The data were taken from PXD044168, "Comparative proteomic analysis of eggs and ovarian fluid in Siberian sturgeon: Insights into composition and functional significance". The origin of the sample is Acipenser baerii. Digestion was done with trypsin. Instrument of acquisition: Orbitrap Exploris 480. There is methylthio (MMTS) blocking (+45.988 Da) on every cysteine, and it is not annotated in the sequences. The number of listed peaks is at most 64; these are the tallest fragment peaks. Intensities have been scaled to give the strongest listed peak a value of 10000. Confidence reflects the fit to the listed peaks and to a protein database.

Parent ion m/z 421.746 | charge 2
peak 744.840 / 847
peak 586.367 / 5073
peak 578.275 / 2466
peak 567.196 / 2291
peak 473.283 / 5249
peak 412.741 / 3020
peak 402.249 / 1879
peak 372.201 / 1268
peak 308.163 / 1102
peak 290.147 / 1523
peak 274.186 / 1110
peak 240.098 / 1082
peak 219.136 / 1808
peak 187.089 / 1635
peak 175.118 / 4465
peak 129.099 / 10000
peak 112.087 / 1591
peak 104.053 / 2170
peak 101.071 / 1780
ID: QQLAQVR
Probability correct: 0.99
Calculated mass: 841.4770 Da
Matched intensity: 50%
Backbone bonds with an ion: 5 of 6
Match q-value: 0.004
Protein match: Perilipin (EOD39_15891, A0A444V758)
Measured neutral mass: 841.477 Da
Stretches of unproven order: none
Ion assignments: 101.071 -> a1, 112.087 -> imm R-NH3, 175.118 -> y1, 240.098 -> b2-NH3, 274.186 -> y2, 402.249 -> y3, 412.741 -> prec-H2O^2, 473.283 -> y4, 586.367 -> y5